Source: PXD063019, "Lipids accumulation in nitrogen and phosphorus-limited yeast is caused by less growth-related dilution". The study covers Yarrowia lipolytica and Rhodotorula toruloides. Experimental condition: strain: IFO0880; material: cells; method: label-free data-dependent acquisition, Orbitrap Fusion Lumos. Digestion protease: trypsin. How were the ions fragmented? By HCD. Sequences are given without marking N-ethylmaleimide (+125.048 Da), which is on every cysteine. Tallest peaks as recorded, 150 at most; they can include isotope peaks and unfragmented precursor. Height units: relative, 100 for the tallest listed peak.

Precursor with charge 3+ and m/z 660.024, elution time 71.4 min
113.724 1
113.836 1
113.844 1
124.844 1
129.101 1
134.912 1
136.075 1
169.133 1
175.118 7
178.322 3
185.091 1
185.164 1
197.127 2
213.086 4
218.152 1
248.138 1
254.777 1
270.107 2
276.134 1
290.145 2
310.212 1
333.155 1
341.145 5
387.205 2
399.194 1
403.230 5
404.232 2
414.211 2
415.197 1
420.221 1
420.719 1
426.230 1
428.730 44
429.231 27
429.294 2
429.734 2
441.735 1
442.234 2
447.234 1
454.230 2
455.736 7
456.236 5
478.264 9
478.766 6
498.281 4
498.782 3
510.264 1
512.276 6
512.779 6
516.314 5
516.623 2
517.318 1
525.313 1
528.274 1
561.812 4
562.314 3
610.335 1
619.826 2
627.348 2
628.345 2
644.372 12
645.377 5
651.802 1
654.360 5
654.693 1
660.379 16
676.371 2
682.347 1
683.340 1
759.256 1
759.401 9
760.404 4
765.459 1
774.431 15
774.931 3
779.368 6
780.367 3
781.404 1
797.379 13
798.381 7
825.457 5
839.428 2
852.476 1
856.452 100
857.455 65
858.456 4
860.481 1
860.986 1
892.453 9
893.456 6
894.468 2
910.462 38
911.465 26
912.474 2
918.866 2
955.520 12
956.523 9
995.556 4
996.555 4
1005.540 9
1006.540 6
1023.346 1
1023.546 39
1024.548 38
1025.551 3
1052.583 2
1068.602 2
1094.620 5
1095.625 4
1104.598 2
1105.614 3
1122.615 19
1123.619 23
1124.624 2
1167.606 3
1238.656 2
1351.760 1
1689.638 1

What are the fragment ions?
  175.118 y1 +R
  290.145 y2 +D
  403.230 y3 +I
  516.314 y4 +I
  644.372 y5 +Q
  759.401 y6 +D
  856.452 y7 +P
  428.730 y7^2
  955.520 y8 +V
  478.264 y8^2
  1068.602 y9 +I
  528.274 b4
  682.347 b6 +PG
  797.379 b7 +D
  399.194 b7^2
  910.462 b8 +I
  455.736 b8^2
  1023.546 b9 +I
  512.276 b9^2
  1122.615 b10 +V
  561.812 b10^2
  610.335 b11^2 +P
  627.348 y5-NH3
  839.428 y7-NH3
  420.221 y7-NH3^2
  510.264 b4-H2O
  779.368 b7-H2O
  892.453 b8-H2O
  1005.540 b9-H2O
  1104.598 b10-H2O
  654.360 a6
  1094.620 a10
  169.133 internal VP-CO
  185.091 internal PD-CO
  197.127 internal VP
  213.086 internal PD
  270.107 internal PGD
  310.212 internal IVP
  341.145 internal PDQ
  454.230 internal PDQI
  404.232 y3+i
  420.719 y7-NH3^2+i
  429.231 y7^2+i
  429.734 y7^2+2i
  456.236 b8^2+i
  478.766 y8^2+i
  512.779 b9^2+i
  517.318 y4+i
  562.314 b10^2+i
  645.377 y5+i
  760.404 y6+i
  780.367 b7-H2O+i
  798.381 b7+i
  857.455 y7+i
  858.456 y7+2i
  893.456 b8-H2O+i
  911.465 b8+i
  912.474 b8+2i
  956.523 y8+i
  1006.540 b9-H2O+i
  1024.548 b9+i
  1025.551 b9+2i
  1095.625 a10+i
  1123.619 b10+i
  1124.624 b10+2i

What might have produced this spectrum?
EEIRPGDIIVPDQIIDR
Estimated probability: 0.99
Apparently also in the isolation window: QFGVPVIADGGISNVGHIAK/3 at m/z 660.36, with y2 218.152, b2 276.134, b3 333.155, y5 525.313, b6 628.345, y8 825.457, y10 995.556, y11 1052.583, y12 1167.606, y13 1238.656